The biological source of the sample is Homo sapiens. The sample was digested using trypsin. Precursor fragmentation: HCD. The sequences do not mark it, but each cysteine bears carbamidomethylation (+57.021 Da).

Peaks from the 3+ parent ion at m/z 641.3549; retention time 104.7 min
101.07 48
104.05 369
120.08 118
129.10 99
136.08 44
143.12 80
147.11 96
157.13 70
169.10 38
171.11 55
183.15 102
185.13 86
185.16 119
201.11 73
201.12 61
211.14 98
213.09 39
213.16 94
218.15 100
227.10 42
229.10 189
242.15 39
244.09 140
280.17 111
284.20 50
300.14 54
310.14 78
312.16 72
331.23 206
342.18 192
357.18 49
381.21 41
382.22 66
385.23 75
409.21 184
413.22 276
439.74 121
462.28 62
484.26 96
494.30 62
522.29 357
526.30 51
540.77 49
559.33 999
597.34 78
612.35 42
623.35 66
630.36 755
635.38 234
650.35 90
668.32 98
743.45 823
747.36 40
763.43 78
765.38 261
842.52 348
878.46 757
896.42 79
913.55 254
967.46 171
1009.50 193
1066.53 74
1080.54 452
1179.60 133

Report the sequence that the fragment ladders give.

The 3+ precursor ion, m/z 641.3549, has neutral mass 1921.043 Da.

y ions: C-terminus first, starting mass water plus a proton (19.018):
y1 147.11: +128.09 = K
y2 218.15: +71.04 = A
y3 331.23: +113.08 = L/I
y4 462.28: +131.05 = M
y5 559.33: +97.05 = P
y6 630.36: +71.03 = A
y7 743.45: +113.09 = L/I
y8 842.52: +99.07 = V
y9 913.55: +71.03 = A
From the last y ion to the intact peptide (MH+): 1008.50 = an unread stretch

The b ions, taken from the N-terminus, build up from a proton (1.007):
b2 211.14: +210.13 = a gap (could be L/I + P, in either order)
b 522.29: +311.15 = an unread stretch
b 635.38: +113.09 = L/I
b 763.43: +128.05 = Q
b 878.46: +115.03 = D
b 1009.50: +131.04 = M
b 1080.54: +71.04 = A
b 1179.60: +99.06 = V

What the steps support is [210.13][311.15]LQDMAVLAPMLAK; they leave the rest open. L = Leu or Ile.

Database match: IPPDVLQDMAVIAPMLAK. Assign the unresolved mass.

IP weighs 210.137, for the gap of 210.13.
PDV weighs 311.148, for the gap of 311.15.
Its calculated mass is 1921.042 Da, and the precursor gives 1921.043.

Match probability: 0.95
Ion assignments:
147.11  y1
218.15  y2
331.23  y3
462.28  y4
559.33  y5
280.17  y5(2+)
630.36  y6
743.45  y7
842.52  y8
913.55  y9
211.14  b2
522.29  b5
635.38  b6
763.43  b7
878.46  b8
1009.50  b9
1080.54  b10
1179.60  b11
129.10  y1-18
201.12  y2-17
183.15  a2
494.30  a5
143.12  int AV-28
157.13  int IA-28
169.10  int AP
171.11  int AV
185.13  int IA
185.16  int VL-28
201.11  int PM-28
213.09  int PD
213.16  int VL
229.10  int PM
242.15  int LQ
244.09  int QD
284.20  int AVI
300.14  int APM
310.14  int PPD
312.16  int PDV
342.18  int PML
357.18  int LQD
409.21  int PPDV
413.22  int IAPM
650.35  int PPDVLQ
668.32  int PDVLQD
101.07  imm Q
104.05  imm M